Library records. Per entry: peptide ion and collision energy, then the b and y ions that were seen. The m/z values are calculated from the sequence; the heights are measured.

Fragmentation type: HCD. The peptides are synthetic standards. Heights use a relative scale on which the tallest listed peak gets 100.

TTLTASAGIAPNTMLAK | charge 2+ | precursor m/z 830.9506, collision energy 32
BEGIN PEAKS
1345.714;16 "y14+"
1244.667;23 "y13+"
1173.630;52 "y12+"
1086.598;29 "y11+"
1015.560;77 "y10+"
958.539;18 "y9+"
845.455;86 "y8+"
816.446;2 "b9+"
780.427;3 "y16++"
774.418;100 "y7+"
703.362;7 "b8+"
677.365;5 "y6+"
646.341;3 "b7+"
575.304;4 "b6+"
563.322;13 "y5+"
488.271;6 "b5+"
462.274;9 "y4+"
417.234;12 "b4+"
331.234;10 "y3+"
316.187;7 "b3+"
218.150;10 "y2+"
203.103;24 "b2+"
147.113;9 "y1+"
END PEAKS

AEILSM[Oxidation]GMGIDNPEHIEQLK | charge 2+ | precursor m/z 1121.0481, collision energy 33
BEGIN PEAKS
1580.774;19 "y14+"
1523.752;4 "y13+"
1392.712;35 "y12+"
1335.690;6 "y11+"
1222.606;32 "y10+"
1134.517;5 "b11+"
1107.579;36 "y9+"
1019.490;4 "b10+"
993.536;75 "y8+"
964.466;6 "y17++"
907.924;6 "y16++"
906.406;5 "b9+"
849.384;5 "b8+"
767.441;35 "y6+"
762.380;5 "y13++"
718.344;13 "b7+"
630.382;23 "y5+"
517.298;48 "y4+"
514.287;4 "b5+"
427.255;14 "b4+"
388.255;15 "y3+"
314.171;100 "b3+"
260.197;17 "y2+"
201.087;86 "b2+"
147.113;7 "y1+"
END PEAKS

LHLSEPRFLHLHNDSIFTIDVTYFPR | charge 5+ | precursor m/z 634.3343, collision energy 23
BEGIN PEAKS
1193.619;6 "b20++"
1079.563;3 "b18++"
1029.039;4 "b17++"
955.505;5 "b16++"
897.446;15 "y7+"
863.452;5 "y21+++"
829.104;5 "b21+++"
796.082;100 "b20+++"
782.420;12 "y6+"
779.067;3 "y19+++"
757.739;4 "b19+++"
720.045;33 "b18+++"
686.369;24 "y11++"
686.362;24 "b17+++"
683.351;72 "y5+"
677.362;5 "b6+"
637.339;18 "b16+++"
629.827;11 "y10++"
599.645;7 "b15+++"
582.303;65 "y4+"
580.309;1 "b5+"
556.293;2 "y9++"
505.769;2 "y8++"
451.266;2 "b4+"
449.227;1 "y7++"
419.240;45 "y3+"
391.713;8 "y6++"
342.179;14 "y5++"
291.655;7 "y4++"
272.172;16 "y2+"
210.124;1 "y3++"
175.119;4 "y1+"
END PEAKS

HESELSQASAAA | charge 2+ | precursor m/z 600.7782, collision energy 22
BEGIN PEAKS
1040.464;55 "b10+"
969.427;23 "b9+"
882.395;29 "b8+"
811.358;19 "b7+"
683.299;7 "b6+"
596.267;20 "b5+"
556.254;100 "b11++"
520.736;60 "b10++"
518.257;5 "y6+"
485.217;44 "b9++"
441.701;53 "b8++"
406.183;8 "b7++"
390.198;6 "y5+"
319.161;14 "y4+"
232.129;11 "y3+"
161.092;50 "y2+"
END PEAKS

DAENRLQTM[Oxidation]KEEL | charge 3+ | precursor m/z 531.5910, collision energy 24
BEGIN PEAKS
894.424;3 "y7+"
827.401;2 "b7+"
766.365;13 "y6+"
739.369;4 "y12++"
731.336;18 "b12++"
703.851;100 "y11++"
699.342;5 "b6+"
666.814;3 "b11++"
665.317;4 "y5+"
639.330;43 "y10++"
586.258;4 "b5+"
582.308;7 "y9++"
518.282;3 "y4+"
504.258;2 "y8++"
464.728;2 "b8++"
447.715;2 "y7++"
414.204;6 "b7++"
383.686;3 "y6++"
350.175;2 "b6++"
316.114;6 "b3+"
293.633;4 "b5++"
261.145;1 "y2+"
187.071;32 "b2+"
132.102;11 "y1+"
END PEAKS

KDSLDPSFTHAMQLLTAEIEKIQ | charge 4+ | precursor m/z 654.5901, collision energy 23
BEGIN PEAKS
1178.596;1 "b21++"
1114.549;3 "b20++"
1050.027;1 "b19++"
1044.594;1 "y9+"
993.485;29 "b18++"
931.509;25 "y8+"
928.964;15 "b17++"
893.446;28 "b16++"
842.922;62 "b15++"
830.462;22 "y7+"
823.761;14 "b22+++"
786.380;100 "b14++"
759.425;46 "y6+"
743.368;1 "b20+++"
743.357;1 "b7+"
729.838;45 "b13++"
700.354;2 "b19+++"
665.808;6 "b12++"
662.659;6 "b18+++"
654.012;3 "y17+++"
630.382;57 "y5+"
619.645;4 "b17+++"
600.288;3 "b11++"
595.966;45 "b16+++"
564.770;1 "b10++"
562.284;8 "b15+++"
559.272;10 "b5+"
524.589;10 "b14+++"
522.800;2 "y9++"
517.298;55 "y4+"
496.240;1 "b9++"
486.894;9 "b13+++"
466.258;21 "y8++"
415.735;16 "y7++"
388.255;16 "y3+"
380.216;6 "y6++"
372.182;1 "b7++"
315.695;13 "y5++"
260.160;8 "y2+"
259.153;1 "y4++"
244.129;1 "b2+"
147.076;17 "y1+"
END PEAKS